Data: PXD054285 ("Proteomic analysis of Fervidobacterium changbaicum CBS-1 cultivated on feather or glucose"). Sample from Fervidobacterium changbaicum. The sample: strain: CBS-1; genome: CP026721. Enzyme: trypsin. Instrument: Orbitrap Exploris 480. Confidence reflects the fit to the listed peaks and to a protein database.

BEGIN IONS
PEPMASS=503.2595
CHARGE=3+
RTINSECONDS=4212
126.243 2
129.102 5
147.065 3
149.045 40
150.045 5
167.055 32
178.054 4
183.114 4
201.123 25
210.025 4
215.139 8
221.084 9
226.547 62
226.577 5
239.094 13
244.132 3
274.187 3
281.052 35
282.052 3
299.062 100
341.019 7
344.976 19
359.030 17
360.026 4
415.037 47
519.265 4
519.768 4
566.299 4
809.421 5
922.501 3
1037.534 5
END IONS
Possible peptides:
1. DLEIDIDKYEVR - 90%
Mods: none
Elemental formula: C66H106N16O24
Calculated mass: 1506.7566 Da
Intensity explained: 11%
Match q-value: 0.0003
Protein match: DNA-binding response regulator (CBS1_08385, A0ABX5QTY5)
Residues: 142-153
Neutral mass: 1506.757 Da
Order not fixed by the main ion series: D1-I4, D7-K8, Y9-E10, V11-R12
Interpreted peaks:
201.123,a2+
274.187,y2+
519.265,y8++
519.768,y8++ isotope
566.299,y4+
809.421,y6+
922.501,y7+
1037.534,y8+